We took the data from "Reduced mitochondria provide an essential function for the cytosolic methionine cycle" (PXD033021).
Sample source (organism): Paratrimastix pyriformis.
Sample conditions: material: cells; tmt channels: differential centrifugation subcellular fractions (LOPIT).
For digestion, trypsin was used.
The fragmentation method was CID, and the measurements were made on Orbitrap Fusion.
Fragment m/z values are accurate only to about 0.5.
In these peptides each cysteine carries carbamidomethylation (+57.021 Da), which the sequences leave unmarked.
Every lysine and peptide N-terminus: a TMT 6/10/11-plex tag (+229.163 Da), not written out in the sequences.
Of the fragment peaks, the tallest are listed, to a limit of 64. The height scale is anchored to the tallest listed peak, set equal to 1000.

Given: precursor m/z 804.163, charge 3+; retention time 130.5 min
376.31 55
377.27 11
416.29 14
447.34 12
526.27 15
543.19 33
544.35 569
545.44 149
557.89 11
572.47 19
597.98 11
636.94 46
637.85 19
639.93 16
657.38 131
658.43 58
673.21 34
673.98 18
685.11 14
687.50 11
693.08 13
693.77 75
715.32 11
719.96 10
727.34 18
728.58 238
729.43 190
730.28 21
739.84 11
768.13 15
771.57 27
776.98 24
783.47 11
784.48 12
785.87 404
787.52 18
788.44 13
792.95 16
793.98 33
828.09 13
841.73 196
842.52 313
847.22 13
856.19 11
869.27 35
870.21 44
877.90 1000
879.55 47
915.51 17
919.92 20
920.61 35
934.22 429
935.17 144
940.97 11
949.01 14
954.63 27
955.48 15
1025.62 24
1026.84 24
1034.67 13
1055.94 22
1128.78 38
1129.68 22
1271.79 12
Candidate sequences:
* ACPDKIELAIIAIPAK (prob. 0.99)
Modifications: only the fixed ones | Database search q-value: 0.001 | Protein match: Acetyl-CoA synthetase (PAPYR_1269, A0ABQ8UX06) | Species: Paratrimastix pyriformis | Observed mass: 2409.467 Da
Labelled peaks:
376.31: y1
544.35: y3
657.38: y4
728.58: y5
841.73: y6
954.63: y7
1025.62: y8
1055.94: y15²⁺
673.21: b4
636.94: b7²⁺
785.87: b10²⁺
877.90: b12²⁺
934.22: b13²⁺
377.27: y1 iso1
545.44: y3 iso1
658.43: y4 iso1
955.48: y7 iso1